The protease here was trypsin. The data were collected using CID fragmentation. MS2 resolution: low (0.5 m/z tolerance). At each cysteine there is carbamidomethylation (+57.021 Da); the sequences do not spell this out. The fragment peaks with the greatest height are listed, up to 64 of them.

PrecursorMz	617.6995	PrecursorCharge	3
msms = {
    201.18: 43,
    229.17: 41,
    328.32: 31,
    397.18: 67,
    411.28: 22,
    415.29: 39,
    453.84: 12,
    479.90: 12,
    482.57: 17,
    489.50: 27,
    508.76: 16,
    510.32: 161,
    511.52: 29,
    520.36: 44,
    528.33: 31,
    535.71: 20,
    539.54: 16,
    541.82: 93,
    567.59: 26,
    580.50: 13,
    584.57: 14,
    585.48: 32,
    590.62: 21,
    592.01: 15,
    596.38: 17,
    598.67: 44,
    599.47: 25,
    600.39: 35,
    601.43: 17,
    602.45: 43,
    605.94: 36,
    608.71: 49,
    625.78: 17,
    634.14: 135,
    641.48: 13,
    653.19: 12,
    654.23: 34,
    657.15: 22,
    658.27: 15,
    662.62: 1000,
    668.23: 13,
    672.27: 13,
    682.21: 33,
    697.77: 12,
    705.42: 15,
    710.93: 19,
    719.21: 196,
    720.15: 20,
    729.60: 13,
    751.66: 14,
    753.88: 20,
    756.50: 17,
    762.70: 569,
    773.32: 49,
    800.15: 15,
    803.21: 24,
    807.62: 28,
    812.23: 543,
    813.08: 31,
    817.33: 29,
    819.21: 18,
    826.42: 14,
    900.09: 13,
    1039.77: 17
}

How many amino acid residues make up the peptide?
Residue count: 17.

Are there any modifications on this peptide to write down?
Negative.

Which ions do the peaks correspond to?
602.45 y5 | 520.36 y9²⁺ | 598.67 y10²⁺ +R | 634.14 y11²⁺ +A | 662.62 y12²⁺ +G | 719.21 y13²⁺ +I | 762.70 y14²⁺ +S | 812.23 y15²⁺ +V | 541.82 y15³⁺ | 229.17 b2 +DI | 328.32 b3 +V | 415.29 b4 +S | 528.33 b5 +I | 682.21 b13²⁺ | 397.18 b4-H2O | 510.32 b5-H2O | 201.18 a2

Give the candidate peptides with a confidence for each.
- DIVSIGARPINLLNSLR (99%)

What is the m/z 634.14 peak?
m/z 634.14 is assigned as y11²⁺, that is, the last 11 residues (ARPINLLNSLR), charge 2+.

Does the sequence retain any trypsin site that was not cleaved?
Missed sites: 0.

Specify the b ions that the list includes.
b2, b3, b4, b5 and b13.